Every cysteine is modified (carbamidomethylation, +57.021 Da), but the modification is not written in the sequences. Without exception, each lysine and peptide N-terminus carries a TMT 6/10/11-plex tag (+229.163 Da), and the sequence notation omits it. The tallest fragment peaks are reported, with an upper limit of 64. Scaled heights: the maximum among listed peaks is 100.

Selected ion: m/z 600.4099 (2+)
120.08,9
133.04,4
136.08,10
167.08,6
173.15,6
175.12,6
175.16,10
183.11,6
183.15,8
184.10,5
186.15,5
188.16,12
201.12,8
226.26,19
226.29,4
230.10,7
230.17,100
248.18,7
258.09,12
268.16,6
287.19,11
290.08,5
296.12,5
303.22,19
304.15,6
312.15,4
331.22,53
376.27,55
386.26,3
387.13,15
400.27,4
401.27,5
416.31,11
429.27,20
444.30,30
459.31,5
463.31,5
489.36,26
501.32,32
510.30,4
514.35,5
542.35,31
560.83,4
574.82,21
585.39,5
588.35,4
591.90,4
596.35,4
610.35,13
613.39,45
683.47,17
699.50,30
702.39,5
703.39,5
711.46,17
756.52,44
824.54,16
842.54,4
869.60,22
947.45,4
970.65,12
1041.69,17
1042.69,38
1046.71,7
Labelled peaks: y1 +K (376.27), y2 +L (489.36), y4 +PI (699.50), y5 +G (756.52), y6 +L (869.60), b1 +T (331.22), b2 +L (444.30), b3 +G (501.32), b5 +PI (711.46), b6 +L (824.54), a1 (303.22), a2 (416.31), a5 (683.47), prec-NH3^2 (591.90), int LGP (268.16), tag ion (230.17)
Peptide candidates: {"TLGPILK": "85%", "another sequence or form": "15%"}
Chemical formula: C51[13C]8H104N10[15N]2O13
Precursor mass error: -0.2 ppm
Intensity explained: 51%
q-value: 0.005
Protein match: Interferon-related developmental regulator 1 (IFRD1, O00458)
Location: 168-174
Protein's organism: Homo sapiens
Observed mass: 1198.805 Da
Order taken from the database: P4-I5

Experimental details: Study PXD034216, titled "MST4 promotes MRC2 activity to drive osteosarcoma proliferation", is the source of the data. This sample is of Homo sapiens origin. Experimental condition: strain: SaOS-2; material: osteosarcoma cells; tmt mix: MST4 overexpression and empty vector control, three replicates each. The digesting enzyme was trypsin. MS2 spectra: HCD, acquired on Orbitrap Fusion.